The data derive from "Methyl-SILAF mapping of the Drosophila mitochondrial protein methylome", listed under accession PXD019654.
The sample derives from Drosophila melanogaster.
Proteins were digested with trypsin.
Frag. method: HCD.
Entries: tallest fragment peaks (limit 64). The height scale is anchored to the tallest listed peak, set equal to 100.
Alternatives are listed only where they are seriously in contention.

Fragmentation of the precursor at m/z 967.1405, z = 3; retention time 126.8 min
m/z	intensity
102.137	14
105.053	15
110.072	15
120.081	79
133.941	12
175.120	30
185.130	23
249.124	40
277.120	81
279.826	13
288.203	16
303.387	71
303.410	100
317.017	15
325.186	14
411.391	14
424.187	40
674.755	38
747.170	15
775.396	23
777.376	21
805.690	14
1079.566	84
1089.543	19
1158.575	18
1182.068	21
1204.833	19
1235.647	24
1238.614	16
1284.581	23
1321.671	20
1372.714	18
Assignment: FEFLNAC(+57.02)FQELQHGVPNSQVHELR
Confidence in the match: very likely
Not ruled out: none in contention
Elemental formula: C129H191N37O38S
Monoisotopic mass: 2898.3871 Da
Bond coverage: 9 of 23
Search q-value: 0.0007
Residues whose order the peaks leave open: F1-E2, N5-A6, C7-Q12, G14-V15, P16-E22
Peak labels: {"110.072": "immonium H", "120.081": "immonium F", "175.120": "y1", "249.124": "a2", "277.120": "b2", "288.203": "y2", "424.187": "b3", "1079.566": "y9", "1089.543": "y18^2+", "1182.068": "y20^2+", "1235.647": "y11", "1238.614": "y21^2+", "1372.714": "y12"}